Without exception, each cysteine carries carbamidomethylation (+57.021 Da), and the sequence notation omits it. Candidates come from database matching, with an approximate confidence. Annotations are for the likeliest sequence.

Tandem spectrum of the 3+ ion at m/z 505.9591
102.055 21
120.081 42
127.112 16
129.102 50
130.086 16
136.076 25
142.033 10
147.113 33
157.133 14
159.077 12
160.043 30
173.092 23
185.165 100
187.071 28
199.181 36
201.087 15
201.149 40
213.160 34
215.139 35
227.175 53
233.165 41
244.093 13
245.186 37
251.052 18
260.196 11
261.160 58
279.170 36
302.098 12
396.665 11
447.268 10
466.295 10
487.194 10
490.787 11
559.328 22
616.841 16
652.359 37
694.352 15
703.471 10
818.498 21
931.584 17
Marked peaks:
102.055 → immonium E
129.102 → y_1-H2O
130.086 → y_1-NH3
147.113 → y_1
185.165 → a_2
213.160 → b_2
244.093 → int ADG
260.196 → y_2
302.098 → int DGE
466.295 → y_8²⁺
559.328 → y_10²⁺
616.841 → y_11²⁺
652.359 → y_12²⁺
703.471 → y_6
818.498 → y_7
931.584 → y_8
Proposed sequence: VLADGELDTKLTIK - 0.99
Modified residues: none
Molecular formula: C67H118N16O23
Calculated mass: 1514.8556 Da
Protein: Large ribosomal subunit protein uL15/eL18 domain-containing protein (AXG93_1864s1060, A0A176WPF5)
Observed mass: 1514.855 Da

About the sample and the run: Sample origin: Marchantia polymorpha. The peptides result from digestion with trypsin. Spectra were recorded on Q Exactive using HCD fragmentation.